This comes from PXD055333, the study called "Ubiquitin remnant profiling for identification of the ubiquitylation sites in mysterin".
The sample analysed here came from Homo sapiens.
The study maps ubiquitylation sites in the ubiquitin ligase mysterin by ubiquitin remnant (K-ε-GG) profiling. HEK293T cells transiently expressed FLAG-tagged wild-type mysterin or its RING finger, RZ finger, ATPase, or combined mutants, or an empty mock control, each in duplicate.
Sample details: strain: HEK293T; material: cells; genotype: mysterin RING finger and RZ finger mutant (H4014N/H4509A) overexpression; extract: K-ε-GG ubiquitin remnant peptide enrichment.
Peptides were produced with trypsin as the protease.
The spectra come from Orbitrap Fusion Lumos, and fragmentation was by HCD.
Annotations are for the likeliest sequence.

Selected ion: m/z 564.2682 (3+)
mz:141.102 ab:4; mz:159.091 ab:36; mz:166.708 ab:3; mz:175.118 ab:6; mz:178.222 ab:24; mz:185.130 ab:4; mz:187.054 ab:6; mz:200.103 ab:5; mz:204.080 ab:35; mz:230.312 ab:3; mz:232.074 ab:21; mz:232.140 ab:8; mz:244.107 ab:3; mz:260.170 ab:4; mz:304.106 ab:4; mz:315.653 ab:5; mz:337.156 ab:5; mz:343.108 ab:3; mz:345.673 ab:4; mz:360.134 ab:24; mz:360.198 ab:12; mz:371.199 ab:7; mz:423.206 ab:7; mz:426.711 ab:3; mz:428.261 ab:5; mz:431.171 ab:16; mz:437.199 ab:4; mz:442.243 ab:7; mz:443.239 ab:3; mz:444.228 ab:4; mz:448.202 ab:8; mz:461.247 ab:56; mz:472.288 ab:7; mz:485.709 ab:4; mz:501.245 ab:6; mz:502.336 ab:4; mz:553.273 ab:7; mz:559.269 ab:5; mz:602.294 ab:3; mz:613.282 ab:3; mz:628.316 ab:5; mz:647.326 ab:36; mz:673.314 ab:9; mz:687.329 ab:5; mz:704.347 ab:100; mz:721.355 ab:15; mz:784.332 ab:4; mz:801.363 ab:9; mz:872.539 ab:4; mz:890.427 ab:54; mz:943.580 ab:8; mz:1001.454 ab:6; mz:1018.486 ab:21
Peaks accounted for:
y1	175.118
y2	232.140
y3	360.198
y4	461.247
y5	647.326
y6	704.347
y7	890.427
y8	1018.486
b2	232.074
b3	360.134
b4	431.171
b5	673.314
b5²⁺	337.156
b6	801.363
y4-H2O	443.239
y5-NH3²⁺	315.653
y7-NH3²⁺	437.199
y8-NH3	1001.454
y11-H2O²⁺	721.355
b3-NH3	343.108
b6-NH3	784.332
b7-NH3²⁺	485.709
a2	204.080
internal AQ	200.103
internal WG	244.107
internal QAK[GG]	442.243
internal AK[GG]QW	628.316
Imm-W	159.091
Proposed peptide: C[Carbamidomethyl]AQAK[GG]QWGWTQGR
How sure: 0.99
Molecular formula: C72H107N25O21S | Theoretical neutral mass: 1689.7794 Da | Mass error: +2.0 ppm | Explained intensity: 78% | Backbone bonds with an ion: 11 of 12 | From protein: Large ribosomal subunit protein uL22 (RPL17, P18621) | Residues: 70-82 | Measured neutral mass: 1689.783 Da